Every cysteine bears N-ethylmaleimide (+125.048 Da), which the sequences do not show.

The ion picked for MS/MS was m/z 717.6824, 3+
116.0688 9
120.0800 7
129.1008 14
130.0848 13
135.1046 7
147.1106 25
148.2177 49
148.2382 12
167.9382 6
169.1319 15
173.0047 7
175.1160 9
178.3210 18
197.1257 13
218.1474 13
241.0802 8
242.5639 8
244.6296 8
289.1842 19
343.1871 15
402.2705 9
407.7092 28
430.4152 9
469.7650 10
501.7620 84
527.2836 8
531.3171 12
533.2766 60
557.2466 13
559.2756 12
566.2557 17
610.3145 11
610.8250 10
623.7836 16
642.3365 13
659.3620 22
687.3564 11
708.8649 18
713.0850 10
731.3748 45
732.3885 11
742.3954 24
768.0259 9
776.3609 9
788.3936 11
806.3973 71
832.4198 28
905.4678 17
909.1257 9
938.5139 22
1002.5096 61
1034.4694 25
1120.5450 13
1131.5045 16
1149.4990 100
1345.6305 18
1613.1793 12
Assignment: VRYNPTTSDDPVM(ox)QELAAK - 0.99
Mods: oxidation on M13 | Formula: C91H147N25O33S | Monoisotopic mass: 2150.0314 Da | Explained intensity: 73% | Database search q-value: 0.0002 | Stretches of unproven order: V1-N4, P5-T6, S8-D9
Assigned peaks: b10 1149.4990 | y9²⁺ 501.7620 | y7 806.3973 | y9 1002.5096 | b4 533.2766 | b6 731.3748 | b7 832.4198 | b7-H2O²⁺ 407.7092 | b9 1034.4694 | y1 147.1106 | y7-CH4SO 742.3954 | y6 659.3620 | y9-CH4SO 938.5139 | y3 289.1842 | b12 1345.6305 | b10-H2O²⁺ 566.2557 | y8 905.4678 | b10-H2O 1131.5045 | b11²⁺ 623.7836 | internal PV-CO 169.1319 | y1-H2O 129.1008 | y6-NH3 642.3365 | y1-NH3 130.0848 | internal PV 197.1257 | y2 218.1474 | y5 531.3171 | y10²⁺ 559.2756 | y7-H2O 788.3936 | y9-CH4SO²⁺ 469.7650 | y4 402.2705 | b2-NH3²⁺ 120.0800

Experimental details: Species listed for the study: Yarrowia lipolytica and Rhodotorula toruloides. Conditions of this sample: strain: IFO0880; material: cells; method: label-free data-dependent acquisition, Orbitrap Fusion Lumos. Proteins were cut into peptides with trypsin. Acquired with HCD fragmentation.